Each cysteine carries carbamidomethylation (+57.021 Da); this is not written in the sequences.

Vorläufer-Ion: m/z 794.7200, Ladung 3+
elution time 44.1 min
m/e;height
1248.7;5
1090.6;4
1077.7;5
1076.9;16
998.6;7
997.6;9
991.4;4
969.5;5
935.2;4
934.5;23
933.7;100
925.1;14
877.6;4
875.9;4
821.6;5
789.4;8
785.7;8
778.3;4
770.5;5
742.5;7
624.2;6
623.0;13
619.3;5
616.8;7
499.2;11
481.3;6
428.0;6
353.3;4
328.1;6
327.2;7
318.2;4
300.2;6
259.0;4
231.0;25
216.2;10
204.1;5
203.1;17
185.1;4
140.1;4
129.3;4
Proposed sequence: TESAGAPQTYESAITNGKGDSIGK
P(correct): 0.90
Next best: -
Elemental formula: C99H160N28O40
Calculated monoisotopic mass: 2381.1347 Da
Error: +1.5 ppm
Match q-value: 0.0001
Measured neutral mass: 2381.138 Da
Residues the ladder does not order: T1-E2, G5-A6, P7-Q8, Y10-K24
Ions assigned: 129.3 [y1-H2O] | 203.1 [a2] | 231.0 [b2] | 318.2 [b3] | 499.2 [b6-H2O] | 623.0 [y18+++] | 742.5 [b8] | 770.5 [y15++] | 933.7 [y18++] | 997.6 [y20++] | 1076.9 [y22++]

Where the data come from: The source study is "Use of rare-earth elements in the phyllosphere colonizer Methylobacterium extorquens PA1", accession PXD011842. Organism(s): Methylorubrum extorquens PA1. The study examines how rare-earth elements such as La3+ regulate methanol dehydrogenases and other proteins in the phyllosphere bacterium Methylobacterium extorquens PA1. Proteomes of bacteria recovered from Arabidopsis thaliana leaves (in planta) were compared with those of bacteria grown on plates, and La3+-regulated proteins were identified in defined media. The sample: strain: PA1; material: bacterial cells. Enzyme: trypsin. Recorded with HCD fragmentation (instrument: Orbitrap Fusion). Low-resolution MS/MS; allow 0.5 m/z on fragment masses.